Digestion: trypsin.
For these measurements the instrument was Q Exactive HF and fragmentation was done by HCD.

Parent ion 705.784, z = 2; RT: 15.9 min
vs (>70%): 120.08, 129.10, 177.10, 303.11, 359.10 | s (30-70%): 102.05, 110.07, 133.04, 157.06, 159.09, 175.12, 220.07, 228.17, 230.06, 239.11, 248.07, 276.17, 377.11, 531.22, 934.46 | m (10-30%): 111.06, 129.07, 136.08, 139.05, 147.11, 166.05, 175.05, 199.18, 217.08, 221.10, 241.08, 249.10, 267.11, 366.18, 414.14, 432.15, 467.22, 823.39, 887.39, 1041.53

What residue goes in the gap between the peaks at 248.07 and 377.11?
A residue mass of 129.04, that of glutamate (E), matches the observed gap of 129.04.

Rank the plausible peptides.
C[Carbamidomethyl]SEFGDAIVEHM[Oxidation]
ID confidence: 0.99

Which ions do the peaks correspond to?
imm F at 120.08 | y2 at 303.11 | b3-H2O at 359.10 | a2 at 220.07 | b3 at 377.11 | b2 at 248.07 | imm H at 110.07 | a1 at 133.04 | b2-H2O at 230.06 | y2-CH4SO at 239.11 | imm E at 102.05 | y4 at 531.22 | SE internal at 217.08 | y8 at 887.39 | EH internal at 267.11 | y3-H2O at 414.14 | y3 at 432.15 | y8-CH4SO at 823.39 | VEH internal at 366.18 | y4-CH4SO at 467.22 | EH-H2O internal at 249.10 | y1 at 166.05

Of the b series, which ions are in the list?
b2 and b3.

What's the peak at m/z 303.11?
m/z 303.11 is due to y2, that is, the last 2 residues (HM), charge 1+.

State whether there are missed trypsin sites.
It has none.

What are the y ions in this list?
y1, y2, y3, y4 and y8.